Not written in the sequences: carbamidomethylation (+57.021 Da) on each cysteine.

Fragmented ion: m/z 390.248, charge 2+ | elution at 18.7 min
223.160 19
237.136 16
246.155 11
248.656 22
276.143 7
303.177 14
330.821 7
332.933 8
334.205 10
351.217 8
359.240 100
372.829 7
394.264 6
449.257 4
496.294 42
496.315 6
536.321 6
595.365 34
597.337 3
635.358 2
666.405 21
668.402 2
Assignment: LAVHIAR, very strong, 99%
Mods: none
Calculated mass: 778.4814 Da
Intensity explained: 69%
Bonds covered: 5 of 6
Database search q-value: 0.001
From protein: TetR-family transcriptional regulator (CCNA_03072, A0A0H3CDV3)
Measured neutral mass: 778.481 Da
Order not fixed by the main ion series: A6-R7
Fragment assignments: 237.14 [internal VH], 246.16 [y_2], 248.66 [y_4++], 359.24 [y_3], 496.29 [y_4], 595.37 [y_5], 666.41 [y_6]

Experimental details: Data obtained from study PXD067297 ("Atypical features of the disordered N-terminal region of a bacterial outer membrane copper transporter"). The sample under study is from Caulobacter vibrioides NA1000. Sample conditions: strain: NA1000; medium: PYE. The proteins underwent trypsin digestion. These spectra were measured on timsTOF Pro.